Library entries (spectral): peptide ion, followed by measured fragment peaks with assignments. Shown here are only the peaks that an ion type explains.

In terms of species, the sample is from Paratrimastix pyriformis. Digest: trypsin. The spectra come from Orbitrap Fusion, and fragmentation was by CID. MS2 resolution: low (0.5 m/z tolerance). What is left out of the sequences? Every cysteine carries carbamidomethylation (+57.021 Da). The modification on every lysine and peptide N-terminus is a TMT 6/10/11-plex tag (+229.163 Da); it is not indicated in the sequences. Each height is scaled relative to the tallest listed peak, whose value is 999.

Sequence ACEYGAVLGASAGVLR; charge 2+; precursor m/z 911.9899
273.39 63 a1
301.24 206 b1
370.37 59 y3-NH3
427.23 53 y4-NH3
433.13 123 a2
461.19 244 b2
515.25 97 y5
562.23 337 a3
585.40 61 y6-NH3
590.17 886 b3
602.38 235 y6
725.31 220 a4
730.49 724 y8
753.30 487 b4
810.35 447 b5
843.49 838 y9
844.68 107 y9 13C
881.41 999 b6
902.96 657 precursor-H2O²⁺
942.66 418 y10
943.54 46 y10 13C
952.53 110 a7
980.54 989 b7
1013.56 209 y11
1070.66 934 y12
1071.75 123 y12 13C
1093.60 779 b8
1094.75 63 b8 13C
1150.71 301 b9
1193.61 68 a10
1221.68 276 b10
1233.78 974 y13
1234.73 214 y13 13C
1290.81 79 b11-H2O
1308.73 185 b11
1361.77 105 b12-H2O
1362.75 232 y14
1363.56 70 y14 13C
1436.80 173 b13
1504.80 50 y15-H2O
1522.81 521 y15
1523.72 129 y15 13C
1535.78 240 b14
1648.73 350 b15
Confidence: firm, 99%

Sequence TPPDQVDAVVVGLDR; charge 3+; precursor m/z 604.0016
290.21 59 y2
331.25 50 b1
384.85 95 b5²⁺
403.24 192 y3
404.15 22 y3 13C
434.32 134 b6²⁺
460.23 661 y4
461.18 140 y4 13C
491.81 110 b7²⁺
527.49 580 b8²⁺
559.29 287 y5
560.16 121 y5 13C
577.02 763 b9²⁺
626.30 530 b10²⁺
658.39 289 y6
659.51 52 y6 13C
676.14 999 b11²⁺
704.83 229 b12²⁺
757.33 102 y7
758.43 53 y7 13C
768.40 63 b5
828.42 40 y8
867.61 31 b6
943.48 68 y9
944.36 39 y9 13C
1053.55 18 b8
Confidence: firm, 99%

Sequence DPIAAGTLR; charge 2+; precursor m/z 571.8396
175.06 51 y1
345.17 662 b1
517.21 27 y5
527.27 30 a3
555.26 51 b3
562.79 192 precursor-H2O²⁺
588.29 39 y6
626.40 99 b4
697.35 69 b5
698.38 24 b5 13C
754.39 58 b6
798.51 999 y8
855.57 120 b7
950.60 32 b8-H2O
968.56 69 b8
Confidence: firm, 99%

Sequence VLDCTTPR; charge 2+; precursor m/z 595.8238
272.17 54 y2
301.34 67 a1
329.30 157 b1
355.12 26 y3-H2O
373.15 27 y3
442.29 75 b2
474.30 23 y4
557.30 999 b3
558.27 45 b3 13C
586.87 202 precursor-H2O²⁺
617.16 29 y5-NH3
634.20 840 y5
635.24 78 y5 13C
749.25 88 y6
750.36 10 y6 13C
800.38 26 b5-H2O
818.35 84 b5
862.41 254 y7
901.43 57 b6-H2O
919.49 224 b6
Confidence: firm, 99%